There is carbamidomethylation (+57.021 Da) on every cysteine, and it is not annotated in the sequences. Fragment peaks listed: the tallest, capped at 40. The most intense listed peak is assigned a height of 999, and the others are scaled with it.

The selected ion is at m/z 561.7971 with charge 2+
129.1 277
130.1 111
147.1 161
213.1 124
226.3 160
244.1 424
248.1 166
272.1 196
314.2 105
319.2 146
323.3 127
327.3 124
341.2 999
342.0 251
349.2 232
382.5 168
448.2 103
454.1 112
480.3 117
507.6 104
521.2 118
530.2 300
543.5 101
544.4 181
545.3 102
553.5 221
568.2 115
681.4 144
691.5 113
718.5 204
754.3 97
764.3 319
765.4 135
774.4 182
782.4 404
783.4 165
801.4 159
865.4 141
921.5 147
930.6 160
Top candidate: KEM[+15.9949]YITPPK
Chance of being right: 0.99
Formula: C51H83N11O15S; Monoisotopic mass: 1121.5791 Da; Precursor mass error: +0.5 ppm; Share of listed intensity explained: 48%; Cleavages seen: 7 of 8; Observed mass: 1121.580 Da; Residues the ladder does not order: K1-E2
Identified fragments:
y1-H2O	129.1
y1	147.1
y2	244.1
y3-H2O	323.3
y3	341.2
b4	568.2
b5	681.4
y6	718.5
a6	754.3
b6-H2O	764.3
b6-H2O 13C	765.4
b6	782.4
b6 13C	783.4
y7	865.4

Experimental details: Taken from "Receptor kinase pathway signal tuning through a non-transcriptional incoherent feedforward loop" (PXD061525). The sample analysed here came from Arabidopsis thaliana. Sample conditions: treatment: CLE45 peptide; material: roots; dose: 20 nM; time: 3 h treatment; extract: anti-GFP immunoprecipitate, gel lane 15-250 kDa. Digestion protease: trypsin. The mass spectrometer used for acquisition was Orbitrap Fusion. Fragment masses are of low resolution, good to about 0.5 m/z.